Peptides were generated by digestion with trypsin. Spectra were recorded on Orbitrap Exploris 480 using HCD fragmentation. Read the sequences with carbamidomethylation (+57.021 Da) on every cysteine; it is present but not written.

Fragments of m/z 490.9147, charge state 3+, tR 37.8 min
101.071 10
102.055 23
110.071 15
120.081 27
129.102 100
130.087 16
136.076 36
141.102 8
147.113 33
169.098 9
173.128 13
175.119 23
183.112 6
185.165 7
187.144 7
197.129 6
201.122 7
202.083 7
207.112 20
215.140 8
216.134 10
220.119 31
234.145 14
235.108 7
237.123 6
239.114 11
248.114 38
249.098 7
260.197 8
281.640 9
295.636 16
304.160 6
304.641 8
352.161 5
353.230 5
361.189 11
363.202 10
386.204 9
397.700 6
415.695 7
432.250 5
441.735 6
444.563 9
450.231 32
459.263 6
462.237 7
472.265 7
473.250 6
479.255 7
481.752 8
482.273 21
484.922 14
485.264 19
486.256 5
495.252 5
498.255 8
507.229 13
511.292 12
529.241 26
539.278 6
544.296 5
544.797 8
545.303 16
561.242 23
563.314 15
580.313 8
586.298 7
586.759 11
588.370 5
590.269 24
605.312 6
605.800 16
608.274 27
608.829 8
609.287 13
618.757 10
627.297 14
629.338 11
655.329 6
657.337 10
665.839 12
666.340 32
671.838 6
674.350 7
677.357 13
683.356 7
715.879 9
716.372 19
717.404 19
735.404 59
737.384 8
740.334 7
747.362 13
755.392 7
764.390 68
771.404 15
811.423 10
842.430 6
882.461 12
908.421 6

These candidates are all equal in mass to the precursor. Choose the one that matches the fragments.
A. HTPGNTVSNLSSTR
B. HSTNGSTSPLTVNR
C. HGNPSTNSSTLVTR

Answer: A
In terms of matched b and y ions, the counts are 11 for A, 1 for B and 1 for C.

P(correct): 99%
Ions assigned:
* 110.071 = imm(H)
* 175.119 = y1
* 239.114 = b2
* 295.636 = b6-H2O 2+
* 304.641 = b6 2+
* 363.202 = y3
* 450.231 = y4
* 507.229 = b5
* 545.303 = y5-H2O
* 563.314 = y5
* 590.269 = b6-H2O
* 608.274 = b6
* 677.357 = y6
* 747.362 = y7-NH3
* 764.390 = y7
* 908.421 = b9
Probable co-eluting peptide: RPVEFSKETYSK [z=3] - y1 147.113, y2 234.145, b3 353.230, b4 482.273, y4 498.255, y5 627.297, b5 629.338, b6 716.372, y6 755.392, y7 842.430